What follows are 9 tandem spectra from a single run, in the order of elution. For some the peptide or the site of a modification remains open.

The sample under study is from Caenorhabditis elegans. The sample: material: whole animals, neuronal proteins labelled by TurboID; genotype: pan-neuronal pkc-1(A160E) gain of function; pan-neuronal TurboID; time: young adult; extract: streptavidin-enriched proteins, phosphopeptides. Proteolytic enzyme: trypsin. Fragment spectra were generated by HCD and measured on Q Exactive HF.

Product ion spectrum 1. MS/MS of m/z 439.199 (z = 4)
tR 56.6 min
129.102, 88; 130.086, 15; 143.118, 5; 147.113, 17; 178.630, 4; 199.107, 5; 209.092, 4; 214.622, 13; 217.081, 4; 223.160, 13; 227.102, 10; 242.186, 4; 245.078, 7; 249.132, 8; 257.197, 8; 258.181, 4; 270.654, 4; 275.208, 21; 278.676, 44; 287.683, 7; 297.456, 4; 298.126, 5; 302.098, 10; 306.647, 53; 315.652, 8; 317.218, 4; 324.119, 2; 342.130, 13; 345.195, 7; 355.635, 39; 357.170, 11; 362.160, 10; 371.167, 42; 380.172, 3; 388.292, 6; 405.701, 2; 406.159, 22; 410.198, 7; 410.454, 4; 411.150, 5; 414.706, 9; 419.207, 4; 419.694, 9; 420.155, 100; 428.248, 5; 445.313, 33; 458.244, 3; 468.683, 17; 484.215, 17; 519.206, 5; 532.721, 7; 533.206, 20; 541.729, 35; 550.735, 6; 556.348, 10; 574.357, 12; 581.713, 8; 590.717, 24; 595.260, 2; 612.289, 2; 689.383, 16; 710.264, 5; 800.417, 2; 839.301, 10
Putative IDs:
1) T(+79.97)AIMFAFDSEDAVKK isolated at M+1 [tentative, 40%]
2) TAIMFAFDS(+79.97)EDAVKK isolated at M+1 [speculative, 15%]
Measured neutral mass: 1752.767 Da (M+1 peak)
Annotated peaks for the first candidate:
129.102, 88 (y1-18); 130.086, 15 (y1-17); 143.118, 5 (n/a); 147.113, 17 (y1); 178.630, 4 (n/a); 199.107, 5 (n/a); 209.092, 4 (n/a); 214.622, 13 (n/a); 217.081, 4 (n/a); 223.160, 13 (y4^2); 227.102, 10 (n/a); 242.186, 4 (n/a); 245.078, 7 (n/a); 249.132, 8 (n/a); 257.197, 8 (y2-18); 258.181, 4 (y2-17); 270.654, 4 (n/a); 275.208, 21 (y2); 278.676, 44 (n/a); 287.683, 7 (n/a); 297.456, 4 (n/a); 298.126, 5 (n/a); 302.098, 10 (n/a); 306.647, 53 (n/a); 315.652, 8 (n/a); 317.218, 4 (n/a); 324.119, 2 (n/a); 342.130, 13 (n/a); 345.195, 7 (y6^2); 355.635, 39 (n/a); 357.170, 11 (n/a); 362.160, 10 (n/a); 371.167, 42 (n/a); 380.172, 3 (n/a); 388.292, 6 (n/a); 405.701, 2 (n/a); 406.159, 22 (n/a); 410.198, 7 (n/a); 410.454, 4 (n/a); 411.150, 5 (n/a); 414.706, 9 (n/a); 419.207, 4 (n/a); 419.694, 9 (n/a); 420.155, 100 (n/a); 428.248, 5 (n/a); 445.313, 33 (y4); 458.244, 3 (n/a); 468.683, 17 (n/a); 484.215, 17 (n/a); 519.206, 5 (n/a); 532.721, 7 (n/a); 533.206, 20 (n/a); 541.729, 35 (n/a); 550.735, 6 (n/a); 556.348, 10 (n/a); 574.357, 12 (n/a); 581.713, 8 (n/a); 590.717, 24 (n/a); 595.260, 2 (n/a); 612.289, 2 (n/a); 689.383, 16 (y6); 710.264, 5 (n/a); 800.417, 2 (n/a); 839.301, 10 (n/a)

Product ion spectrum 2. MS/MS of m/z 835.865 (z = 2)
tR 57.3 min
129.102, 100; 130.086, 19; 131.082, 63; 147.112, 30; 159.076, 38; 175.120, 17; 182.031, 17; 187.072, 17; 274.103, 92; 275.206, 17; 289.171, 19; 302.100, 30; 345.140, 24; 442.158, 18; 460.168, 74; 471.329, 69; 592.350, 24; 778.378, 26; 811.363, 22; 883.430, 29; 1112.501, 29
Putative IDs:
1) SADADVNDTGSS(+79.97)PVKK [fair, 80%]
2) SADADVNDT(+79.97)GSSPVKK [speculative, 10%]
3) SADADVNDTGS(+79.97)SPVKK [speculative, 5%]
Source protein: High mobility group protein hmg-12 (hmg-12, G5EDQ2); Measured neutral mass: 1669.715 Da
Annotated peaks for the first candidate:
129.102, 100 (y1-18); 130.086, 19 (y1-17); 131.082, 63 (a2); 147.112, 30 (y1); 159.076, 38 (b2); 175.120, 17 (n/a); 182.031, 17 (n/a); 187.072, 17 (int AD); 274.103, 92 (b3); 275.206, 17 (y2); 289.171, 19 (n/a); 302.100, 30 (int DAD); 345.140, 24 (b4); 442.158, 18 (b5-18); 460.168, 74 (b5); 471.329, 69 (y4); 592.350, 24 (n/a); 778.378, 26 (n/a); 811.363, 22 (n/a); 883.430, 29 (y8); 1112.501, 29 (y10)

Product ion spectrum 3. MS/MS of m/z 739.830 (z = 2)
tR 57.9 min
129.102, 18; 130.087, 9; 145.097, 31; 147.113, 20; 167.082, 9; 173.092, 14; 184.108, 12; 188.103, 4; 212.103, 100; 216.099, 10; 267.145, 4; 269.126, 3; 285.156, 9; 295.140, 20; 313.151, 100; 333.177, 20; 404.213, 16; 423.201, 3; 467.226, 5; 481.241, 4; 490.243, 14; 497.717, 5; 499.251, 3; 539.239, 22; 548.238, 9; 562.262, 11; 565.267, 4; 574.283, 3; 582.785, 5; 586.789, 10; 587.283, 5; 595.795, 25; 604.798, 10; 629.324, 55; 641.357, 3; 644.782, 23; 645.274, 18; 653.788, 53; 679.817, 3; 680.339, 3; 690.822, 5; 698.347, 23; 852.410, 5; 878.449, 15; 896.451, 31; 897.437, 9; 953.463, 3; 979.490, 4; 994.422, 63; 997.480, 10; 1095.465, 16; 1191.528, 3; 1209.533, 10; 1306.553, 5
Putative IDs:
1) TAPNTPTS(+79.97)PQAGEK [firm, 98%]
Measured neutral mass: 1477.645 Da; Order not shown by the fragments: T1-A2, P3-N4, P6-S8, P9-Q10, G12-E13
Annotated peaks:
129.102, 18 (y1-18); 130.087, 9 (y1-17); 145.097, 31 (a2); 147.113, 20 (y1); 167.082, 9 (n/a); 173.092, 14 (b2); 184.108, 12 (int PN-28); 188.103, 4 (int NT-28); 212.103, 100 (int PN); 216.099, 10 (int NT); 267.145, 4 (n/a); 269.126, 3 (n/a); 285.156, 9 (n/a); 295.140, 20 (int PNT-18); 313.151, 100 (int PNT); 333.177, 20 (y3); 404.213, 16 (y4); 423.201, 3 (n/a); 467.226, 5 (b5-18); 481.241, 4 (n/a); 490.243, 14 (n/a); 497.717, 5 (y9^2); 499.251, 3 (y10-98^2); 539.239, 22 (y10-18^2); 548.238, 9 (y10^2); 562.262, 11 (n/a); 565.267, 4 (b6-17); 574.283, 3 (n/a); 582.785, 5 (n/a); 586.789, 10 (n/a); 587.283, 5 (n/a); 595.795, 25 (n/a); 604.798, 10 (y12-98^2); 629.324, 55 (y6); 641.357, 3 (n/a); 644.782, 23 (y12-18^2); 645.274, 18 (y12-17^2); 653.788, 53 (y12^2); 679.817, 3 (n/a); 680.339, 3 (n/a); 690.822, 5 (n/a); 698.347, 23 (y7-98); 852.410, 5 (n/a); 878.449, 15 (n/a); 896.451, 31 (y9-98); 897.437, 9 (n/a); 953.463, 3 (n/a); 979.490, 4 (n/a); 994.422, 63 (y9); 997.480, 10 (n/a); 1095.465, 16 (y10); 1191.528, 3 (n/a); 1209.533, 10 (n/a); 1306.553, 5 (y12)

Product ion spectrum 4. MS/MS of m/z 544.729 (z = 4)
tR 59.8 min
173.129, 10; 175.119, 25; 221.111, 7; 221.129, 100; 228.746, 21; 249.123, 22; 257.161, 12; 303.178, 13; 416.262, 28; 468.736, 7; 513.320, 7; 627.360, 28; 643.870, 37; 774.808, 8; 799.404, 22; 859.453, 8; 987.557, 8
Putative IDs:
1) QNS(+79.97)SGRDDYHHGN(+0.98)GGPLQR [good, 90%]
Source protein: RRM domain-containing protein (CELE_H05C05.1, H2L0A8); Measured neutral mass: 2174.887 Da; Order not shown by the fragments: Q1-H10, G12-N13
Annotated peaks:
173.129, 10 (n/a); 175.119, 25 (y1); 221.111, 7 (n/a); 221.129, 100 (n/a); 228.746, 21 (n/a); 249.123, 22 (n/a); 257.161, 12 (y4^2); 303.178, 13 (y2); 416.262, 28 (y3); 468.736, 7 (y9^2); 513.320, 7 (y4); 627.360, 28 (y6); 643.870, 37 (n/a); 774.808, 8 (n/a); 799.404, 22 (y8); 859.453, 8 (n/a); 987.557, 8 (n/a)

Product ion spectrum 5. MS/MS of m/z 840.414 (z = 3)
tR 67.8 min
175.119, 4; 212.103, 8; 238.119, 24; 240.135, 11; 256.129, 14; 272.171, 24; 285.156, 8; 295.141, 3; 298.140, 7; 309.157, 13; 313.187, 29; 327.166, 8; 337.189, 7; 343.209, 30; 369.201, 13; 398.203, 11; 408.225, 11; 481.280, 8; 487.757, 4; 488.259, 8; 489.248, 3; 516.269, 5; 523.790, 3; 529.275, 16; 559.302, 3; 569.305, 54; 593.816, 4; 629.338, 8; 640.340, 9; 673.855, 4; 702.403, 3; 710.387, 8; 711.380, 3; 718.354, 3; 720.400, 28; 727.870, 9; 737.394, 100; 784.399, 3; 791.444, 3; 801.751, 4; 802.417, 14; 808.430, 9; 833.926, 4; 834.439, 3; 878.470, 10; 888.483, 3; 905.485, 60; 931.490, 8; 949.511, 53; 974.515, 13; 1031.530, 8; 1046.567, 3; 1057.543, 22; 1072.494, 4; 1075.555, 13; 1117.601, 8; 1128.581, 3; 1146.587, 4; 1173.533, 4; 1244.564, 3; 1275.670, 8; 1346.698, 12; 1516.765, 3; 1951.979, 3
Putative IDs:
1) GTAPSKPAPAAPASAATS(+79.97)PAPAPEAPR [firm, 98%]
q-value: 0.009; Source protein: Microtubule-associated protein homolog maph-1.1 (maph-1.1, P91859); Measured neutral mass: 2518.220 Da; Order not shown by the fragments: G1-P4, S5-A8, P9-A10, S14-A15, P23-E24
Annotated peaks:
175.119, 4 (y1); 212.103, 8 (b3-18); 238.119, 24 (int APS-18); 240.135, 11 (int APA); 256.129, 14 (int APS); 272.171, 24 (y2); 285.156, 8 (y5^2); 295.141, 3 (n/a); 298.140, 7 (int APE); 309.157, 13 (b4-18); 313.187, 29 (int PSK); 327.166, 8 (b4); 337.189, 7 (int PAPA); 343.209, 30 (y3); 369.201, 13 (y7^2); 398.203, 11 (int PASAA); 408.225, 11 (int PAPAA); 481.280, 8 (int PSKPA); 487.757, 4 (y10-98^2); 488.259, 8 (n/a); 489.248, 3 (n/a); 516.269, 5 (n/a); 523.790, 3 (b12^2); 529.275, 16 (n/a); 559.302, 3 (b13^2); 569.305, 54 (y5); 593.816, 4 (b14-18^2); 629.338, 8 (b15-18^2); 640.340, 9 (y6); 673.855, 4 (b16^2); 702.403, 3 (n/a); 710.387, 8 (b8); 711.380, 3 (n/a); 718.354, 3 (n/a); 720.400, 28 (n/a); 727.870, 9 (n/a); 737.394, 100 (y7); 784.399, 3 (n/a); 791.444, 3 (n/a); 801.751, 4 (n/a); 802.417, 14 (n/a); 808.430, 9 (y8); 833.926, 4 (n/a); 834.439, 3 (n/a); 878.470, 10 (b10); 888.483, 3 (n/a); 905.485, 60 (y9); 931.490, 8 (b11-18); 949.511, 53 (b11); 974.515, 13 (y10-98); 1031.530, 8 (n/a); 1046.567, 3 (b12); 1057.543, 22 (n/a); 1072.494, 4 (y10); 1075.555, 13 (y11-98); 1117.601, 8 (b13); 1128.581, 3 (n/a); 1146.587, 4 (y12-98); 1173.533, 4 (y11); 1244.564, 3 (y12); 1275.670, 8 (b15); 1346.698, 12 (b16); 1516.765, 3 (b18-98); 1951.979, 3 (n/a)

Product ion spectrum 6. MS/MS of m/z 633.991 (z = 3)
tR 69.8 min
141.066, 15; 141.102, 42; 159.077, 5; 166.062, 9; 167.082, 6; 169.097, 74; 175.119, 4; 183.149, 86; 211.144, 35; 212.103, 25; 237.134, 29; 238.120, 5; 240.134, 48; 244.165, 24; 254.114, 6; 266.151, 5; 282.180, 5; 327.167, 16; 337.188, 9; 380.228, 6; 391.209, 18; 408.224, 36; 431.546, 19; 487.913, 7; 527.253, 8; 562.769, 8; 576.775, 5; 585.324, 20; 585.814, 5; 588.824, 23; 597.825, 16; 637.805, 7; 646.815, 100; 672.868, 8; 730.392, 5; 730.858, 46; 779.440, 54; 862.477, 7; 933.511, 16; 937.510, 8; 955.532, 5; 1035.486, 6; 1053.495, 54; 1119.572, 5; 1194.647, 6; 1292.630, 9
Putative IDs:
1) ASAPIPAPAAPTTQKSS(+79.97)PK [fair, 65%]
2) ASAPIPAPAAPTTQKS(+79.97)SPK [speculative, 15%]
3) ASAPIPAPAAPTT(+79.97)QKSSPK [speculative, 5%]
Source protein: Ribosome-binding protein 1 (tcc-1, Q9GRZ9); Measured neutral mass: 1898.951 Da
Annotated peaks for the first candidate:
141.066, 15 (b2-18); 141.102, 42 (n/a); 159.077, 5 (b2); 166.062, 9 (n/a); 167.082, 6 (n/a); 169.097, 74 (n/a); 175.119, 4 (n/a); 183.149, 86 (n/a); 211.144, 35 (n/a); 212.103, 25 (b3-18); 237.134, 29 (n/a); 238.120, 5 (n/a); 240.134, 48 (int APA); 244.165, 24 (y2); 254.114, 6 (n/a); 266.151, 5 (int PAP); 282.180, 5 (int API); 327.167, 16 (b4); 337.188, 9 (int PAPA); 380.228, 6 (n/a); 391.209, 18 (n/a); 408.224, 36 (int PAPAA); 431.546, 19 (n/a); 487.913, 7 (n/a); 527.253, 8 (y9^2); 562.769, 8 (y10^2); 576.775, 5 (n/a); 585.324, 20 (n/a); 585.814, 5 (n/a); 588.824, 23 (n/a); 597.825, 16 (y12-98^2); 637.805, 7 (y12-18^2); 646.815, 100 (y12^2); 672.868, 8 (n/a); 730.392, 5 (n/a); 730.858, 46 (y14^2); 779.440, 54 (n/a); 862.477, 7 (n/a); 933.511, 16 (n/a); 937.510, 8 (n/a); 955.532, 5 (y9-98); 1035.486, 6 (y9-18); 1053.495, 54 (y9); 1119.572, 5 (n/a); 1194.647, 6 (y12-98); 1292.630, 9 (y12)

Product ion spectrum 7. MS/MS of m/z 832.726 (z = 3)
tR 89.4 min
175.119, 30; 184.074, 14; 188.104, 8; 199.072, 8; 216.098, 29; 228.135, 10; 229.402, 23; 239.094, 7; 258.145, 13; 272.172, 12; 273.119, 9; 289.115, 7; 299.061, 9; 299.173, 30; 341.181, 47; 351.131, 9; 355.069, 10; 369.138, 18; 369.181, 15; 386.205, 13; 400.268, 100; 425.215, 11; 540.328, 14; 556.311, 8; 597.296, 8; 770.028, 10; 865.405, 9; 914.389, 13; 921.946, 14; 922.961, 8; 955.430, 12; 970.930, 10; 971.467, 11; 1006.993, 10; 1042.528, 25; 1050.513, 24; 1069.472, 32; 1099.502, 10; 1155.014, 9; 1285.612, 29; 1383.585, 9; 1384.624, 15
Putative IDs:
1) AVQSGILDETVNEANTSEGT(+79.97)PKR [fair, 65%]
2) AVQSGILDETVNEANTS(+79.97)EGTPKR [speculative, 20%]
3) AVQSGILDETVNEANT(+79.97)SEGTPKR [speculative, 10%]
Source protein: Phospholipase (pld-1, G5EDU3); Measured neutral mass: 2495.156 Da
Annotated peaks for the first candidate:
175.119, 30 (y1); 184.074, 14 (n/a); 188.104, 8 (int QS-28); 199.072, 8 (n/a); 216.098, 29 (int QS); 228.135, 10 (int VQ); 229.402, 23 (n/a); 239.094, 7 (n/a); 258.145, 13 (int SGI); 272.172, 12 (n/a); 273.119, 9 (int QSG); 289.115, 7 (n/a); 299.061, 9 (n/a); 299.173, 30 (b3); 341.181, 47 (n/a); 351.131, 9 (n/a); 355.069, 10 (n/a); 369.138, 18 (n/a); 369.181, 15 (b4-17); 386.205, 13 (b4); 400.268, 100 (y3); 425.215, 11 (b5-18); 540.328, 14 (y5-98); 556.311, 8 (b6); 597.296, 8 (n/a); 770.028, 10 (n/a); 865.405, 9 (y16-98^2); 914.389, 13 (y16^2); 921.946, 14 (y17-98^2); 922.961, 8 (n/a); 955.430, 12 (y8); 970.930, 10 (y17^2); 971.467, 11 (n/a); 1006.993, 10 (y19-98^2); 1042.528, 25 (y10-98); 1050.513, 24 (y20-98^2); 1069.472, 32 (y9); 1099.502, 10 (y20^2); 1155.014, 9 (y21-17^2); 1285.612, 29 (y12-98); 1383.585, 9 (y12); 1384.624, 15 (n/a)

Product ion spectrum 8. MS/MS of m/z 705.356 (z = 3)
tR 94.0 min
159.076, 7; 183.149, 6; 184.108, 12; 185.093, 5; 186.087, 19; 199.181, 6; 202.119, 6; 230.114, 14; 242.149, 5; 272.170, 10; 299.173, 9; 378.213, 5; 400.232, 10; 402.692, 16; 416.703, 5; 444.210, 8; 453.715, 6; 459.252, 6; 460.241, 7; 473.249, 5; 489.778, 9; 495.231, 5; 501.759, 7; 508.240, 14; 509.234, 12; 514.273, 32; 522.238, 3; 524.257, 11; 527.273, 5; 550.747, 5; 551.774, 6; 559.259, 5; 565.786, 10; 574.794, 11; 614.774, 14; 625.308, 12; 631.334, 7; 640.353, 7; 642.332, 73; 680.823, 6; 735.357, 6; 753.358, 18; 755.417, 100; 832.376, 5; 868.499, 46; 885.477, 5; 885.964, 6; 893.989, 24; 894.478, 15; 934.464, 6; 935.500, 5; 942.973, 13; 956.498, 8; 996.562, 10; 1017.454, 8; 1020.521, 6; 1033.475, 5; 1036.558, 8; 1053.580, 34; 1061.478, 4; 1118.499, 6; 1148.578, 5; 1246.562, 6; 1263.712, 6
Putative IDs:
1) AGTPSRNS(+79.97)PLGQIIQNQRP [good, 90%]
2) AGTPS(+79.97)RNSPLGQIIQNQRP [speculative, 5%]
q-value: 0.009; Source protein: Protein LSM14 homolog car-1 (car-1, Q9XW17); Measured neutral mass: 2113.046 Da; Order not shown by the fragments: A1-T3, P4-S8, P9-L10, R18-P19
Annotated peaks for the first candidate:
159.076, 7 (int GT); 183.149, 6 (n/a); 184.108, 12 (n/a); 185.093, 5 (int PS); 186.087, 19 (int GQ); 199.181, 6 (n/a); 202.119, 6 (a3); 230.114, 14 (b3); 242.149, 5 (int QI); 272.170, 10 (y2); 299.173, 9 (int LGQ); 378.213, 5 (y6^2); 400.232, 10 (y3); 402.692, 16 (n/a); 416.703, 5 (n/a); 444.210, 8 (n/a); 453.715, 6 (n/a); 459.252, 6 (n/a); 460.241, 7 (n/a); 473.249, 5 (n/a); 489.778, 9 (n/a); 495.231, 5 (n/a); 501.759, 7 (n/a); 508.240, 14 (n/a); 509.234, 12 (n/a); 514.273, 32 (y4); 522.238, 3 (b10-18^2); 524.257, 11 (n/a); 527.273, 5 (n/a); 550.747, 5 (b11-18^2); 551.774, 6 (n/a); 559.259, 5 (n/a); 565.786, 10 (n/a); 574.794, 11 (b12-98^2); 614.774, 14 (b12-18^2); 625.308, 12 (y5-17); 631.334, 7 (b13-98^2); 640.353, 7 (n/a); 642.332, 73 (y5); 680.823, 6 (n/a); 735.357, 6 (n/a); 753.358, 18 (b8-98); 755.417, 100 (y6); 832.376, 5 (n/a); 868.499, 46 (y7); 885.477, 5 (n/a); 885.964, 6 (n/a); 893.989, 24 (y16-98^2); 894.478, 15 (n/a); 934.464, 6 (y16-17^2); 935.500, 5 (n/a); 942.973, 13 (y16^2); 956.498, 8 (n/a); 996.562, 10 (y8); 1017.454, 8 (n/a); 1020.521, 6 (b11-98); 1033.475, 5 (n/a); 1036.558, 8 (y9-17); 1053.580, 34 (y9); 1061.478, 4 (b10); 1118.499, 6 (b11); 1148.578, 5 (b12-98); 1246.562, 6 (b12); 1263.712, 6 (y11)

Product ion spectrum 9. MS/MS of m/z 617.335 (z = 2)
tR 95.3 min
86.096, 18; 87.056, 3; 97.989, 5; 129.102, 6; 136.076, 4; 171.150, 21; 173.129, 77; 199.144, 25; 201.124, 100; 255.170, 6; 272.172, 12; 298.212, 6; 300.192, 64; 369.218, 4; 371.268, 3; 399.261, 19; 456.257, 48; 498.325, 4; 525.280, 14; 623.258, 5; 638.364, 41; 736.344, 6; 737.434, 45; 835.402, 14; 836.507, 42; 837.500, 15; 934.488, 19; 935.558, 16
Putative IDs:
1) SLVVVIS(+79.97)PSPR [firm, 98%]
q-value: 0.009; Source protein: SPerm CHromatin enriched (spch-1, Q17626); Measured neutral mass: 1232.655 Da; Order not shown by the fragments: S1-L2, P8-S9, P10-R11
Annotated peaks:
86.096, 18 (Imm-L/I); 87.056, 3 (n/a); 97.989, 5 (n/a); 129.102, 6 (n/a); 136.076, 4 (n/a); 171.150, 21 (int VV-28); 173.129, 77 (a2); 199.144, 25 (int VV); 201.124, 100 (b2); 255.170, 6 (n/a); 272.172, 12 (y2); 298.212, 6 (int VVV); 300.192, 64 (b3); 369.218, 4 (y7-98^2); 371.268, 3 (a4); 399.261, 19 (b4); 456.257, 48 (y4); 498.325, 4 (b5); 525.280, 14 (y5-98); 623.258, 5 (y5); 638.364, 41 (y6-98); 736.344, 6 (y6); 737.434, 45 (y7-98); 835.402, 14 (y7); 836.507, 42 (y8-98); 837.500, 15 (n/a); 934.488, 19 (y8); 935.558, 16 (y9-98)